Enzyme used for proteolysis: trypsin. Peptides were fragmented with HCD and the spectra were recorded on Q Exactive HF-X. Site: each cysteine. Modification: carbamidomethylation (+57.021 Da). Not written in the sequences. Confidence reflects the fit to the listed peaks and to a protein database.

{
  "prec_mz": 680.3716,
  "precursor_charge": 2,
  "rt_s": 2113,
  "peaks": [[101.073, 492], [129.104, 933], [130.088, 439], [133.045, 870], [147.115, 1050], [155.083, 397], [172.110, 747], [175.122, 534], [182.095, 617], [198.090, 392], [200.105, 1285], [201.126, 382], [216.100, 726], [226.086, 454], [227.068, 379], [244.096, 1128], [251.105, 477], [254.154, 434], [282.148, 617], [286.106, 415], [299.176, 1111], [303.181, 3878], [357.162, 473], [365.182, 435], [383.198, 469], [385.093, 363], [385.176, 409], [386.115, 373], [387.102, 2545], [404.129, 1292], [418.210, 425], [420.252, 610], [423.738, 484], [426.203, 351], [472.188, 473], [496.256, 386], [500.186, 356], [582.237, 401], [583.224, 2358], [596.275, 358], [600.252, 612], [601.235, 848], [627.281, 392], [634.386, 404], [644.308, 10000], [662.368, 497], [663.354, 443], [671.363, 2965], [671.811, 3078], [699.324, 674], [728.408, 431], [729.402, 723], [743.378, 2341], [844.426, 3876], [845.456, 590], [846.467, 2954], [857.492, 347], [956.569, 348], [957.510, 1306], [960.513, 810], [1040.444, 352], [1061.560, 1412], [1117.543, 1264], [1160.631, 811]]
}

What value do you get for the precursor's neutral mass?
Take the m/z, subtract 1.00728, multiply what remains by 2, and you get 1358.729 Da.

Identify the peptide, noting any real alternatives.
QAVTNPN[Deamidated]TISSVK
Confidence: 98%
Lower-ranked matches: nothing close

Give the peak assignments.
a1 (101.073) | y1-H2O (129.104) | y1-NH3 (130.088) | y1 (147.115) | a2 (172.110) | b2-H2O (182.095) | b2 (200.105) | b3-NH3 (282.148) | b3 (299.176) | b4-NH3 (383.198) | y4 (420.252) | y8²⁺ (423.738) | b5-H2O (496.256) | y6 (634.386) | precursor-H2O²⁺ (671.363) | y8 (846.467) | y9 (960.513) | y10 (1061.560) | y11 (1160.631)